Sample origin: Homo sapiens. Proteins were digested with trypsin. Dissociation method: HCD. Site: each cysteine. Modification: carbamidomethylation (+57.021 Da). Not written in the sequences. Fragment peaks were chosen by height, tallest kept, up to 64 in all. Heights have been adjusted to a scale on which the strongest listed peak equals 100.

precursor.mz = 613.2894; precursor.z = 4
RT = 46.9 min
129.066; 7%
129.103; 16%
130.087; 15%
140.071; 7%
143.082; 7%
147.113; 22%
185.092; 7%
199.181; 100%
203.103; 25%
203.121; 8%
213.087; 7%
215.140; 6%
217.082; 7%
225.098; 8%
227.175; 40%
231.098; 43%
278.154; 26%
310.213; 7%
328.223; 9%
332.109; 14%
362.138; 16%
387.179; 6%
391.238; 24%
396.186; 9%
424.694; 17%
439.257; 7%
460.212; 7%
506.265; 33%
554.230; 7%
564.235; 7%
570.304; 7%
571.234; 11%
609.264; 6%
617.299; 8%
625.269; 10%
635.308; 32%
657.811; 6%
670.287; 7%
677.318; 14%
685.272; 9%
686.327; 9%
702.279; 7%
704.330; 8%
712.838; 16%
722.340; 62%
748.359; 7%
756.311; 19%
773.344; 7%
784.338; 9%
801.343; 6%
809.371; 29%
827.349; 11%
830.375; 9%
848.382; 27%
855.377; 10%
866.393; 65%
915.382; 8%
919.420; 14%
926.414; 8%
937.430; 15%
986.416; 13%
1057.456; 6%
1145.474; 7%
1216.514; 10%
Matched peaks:
147.113,y1
278.154,y2
391.238,y3
506.265,y4
635.308,y5
722.340,y6
809.371,y7
866.393,y8
937.430,y9
227.175,b2
328.223,b3
657.811,b12 2+
686.327,b13 2+
129.103,y1-H2O
130.087,y1-NH3
617.299,y5-H2O
704.330,y6-H2O
396.186,y7-H2O 2+
848.382,y8-H2O
424.694,y8-H2O 2+
919.420,y9-H2O
460.212,y9-H2O 2+
310.213,b3-H2O
439.257,b4-H2O
677.318,b13-H2O 2+
712.838,b14-H2O 2+
748.359,b15-H2O 2+
199.181,a2
129.066,internal-GA
143.082,internal-AA
203.103,internal-TE-CO
213.087,internal-TE-H2O
215.140,internal-LT
217.082,internal-SE
225.098,internal-SH
231.098,internal-TE
332.109,internal-SED
362.138,internal-TEM
Proposed sequence: LLTEMVMSHSQGGAAAGSSEDLMK (0.99)
Mods: none; Formula: C100H168N28O37S3; Mass error: -0.1 ppm; Backbone bonds with an ion: 13 of 23; Taxon: Homo sapiens; Neutral mass: 2449.128 Da; Order taken from the database: E4-G12